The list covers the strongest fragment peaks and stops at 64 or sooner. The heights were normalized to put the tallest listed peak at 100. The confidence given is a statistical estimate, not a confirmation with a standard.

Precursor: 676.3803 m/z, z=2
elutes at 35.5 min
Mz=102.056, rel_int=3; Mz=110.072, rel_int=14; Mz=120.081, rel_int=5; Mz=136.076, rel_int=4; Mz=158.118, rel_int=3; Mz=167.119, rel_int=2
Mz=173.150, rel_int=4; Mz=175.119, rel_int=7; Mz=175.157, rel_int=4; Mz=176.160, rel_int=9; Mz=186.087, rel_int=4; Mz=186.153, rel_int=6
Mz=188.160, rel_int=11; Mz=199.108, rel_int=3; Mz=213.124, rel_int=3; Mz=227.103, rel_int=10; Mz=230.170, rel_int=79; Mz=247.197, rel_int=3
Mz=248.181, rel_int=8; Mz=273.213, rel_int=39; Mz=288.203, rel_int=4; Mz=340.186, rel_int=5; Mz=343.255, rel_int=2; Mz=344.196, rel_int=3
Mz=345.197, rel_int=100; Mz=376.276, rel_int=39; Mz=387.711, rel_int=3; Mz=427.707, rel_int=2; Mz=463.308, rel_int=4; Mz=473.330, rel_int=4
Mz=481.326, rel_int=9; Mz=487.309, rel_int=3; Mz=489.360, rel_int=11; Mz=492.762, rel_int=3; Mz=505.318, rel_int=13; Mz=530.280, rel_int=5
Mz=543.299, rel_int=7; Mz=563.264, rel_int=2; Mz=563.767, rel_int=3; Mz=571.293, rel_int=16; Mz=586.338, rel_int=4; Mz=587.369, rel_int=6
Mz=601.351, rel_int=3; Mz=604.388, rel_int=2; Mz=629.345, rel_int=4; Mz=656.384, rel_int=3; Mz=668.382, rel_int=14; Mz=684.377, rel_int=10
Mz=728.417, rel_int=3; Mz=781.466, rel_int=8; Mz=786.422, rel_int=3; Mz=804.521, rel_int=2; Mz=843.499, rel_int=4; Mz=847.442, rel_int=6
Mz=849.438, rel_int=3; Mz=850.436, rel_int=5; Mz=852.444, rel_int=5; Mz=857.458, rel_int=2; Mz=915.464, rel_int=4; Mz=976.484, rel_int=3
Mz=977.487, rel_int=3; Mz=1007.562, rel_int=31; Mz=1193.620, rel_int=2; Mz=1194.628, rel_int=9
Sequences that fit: {"(tmt)-DPELYEK(tmt)": "confident, 98%"}
Molecular formula: C56[13C]8H100N10[15N]2O19; Monoisotopic mass: 1350.7437 Da; Intensity explained: 60%; Bond coverage: 5 of 6; Protein match: SR-related and CTD-associated factor 8 (Scaf8, Q6DID3); Protein positions: 1230-1236; Species: Mus musculus; Neutral mass: 1350.746 Da; Order taken from the database: P2-E3
What each peak is: imm. E (102.056), imm. Y (136.076), int(PE-CO) (199.108), int(PE) (227.103), whole tag (230.170), int(PEL) (340.186), b_1 (345.197), y_1 (376.276), y_2-H2O (487.309), y_2 (505.318), a_3 (543.299), b_3 (571.293), a_4 (656.384), y_3 (668.382), b_4 (684.377), y_4 (781.466), b_5 (847.442), b_6 (976.484), b_6 13C (977.487), y_6 (1007.562)

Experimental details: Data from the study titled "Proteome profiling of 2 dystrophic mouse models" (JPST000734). The sample was sourced from Mus musculus. Conditions of this sample: strain: C57BL/6 background; material: tibialis anterior muscle; health: mixed: healthy and Duchenne muscular dystrophy models; multiplexed genotypes: wild type, mdx, mdx52 (3 mice each); fraction: IEF fraction 24. The digest was prepared with trypsin. MS instrument: Q Exactive | fragmentation: HCD.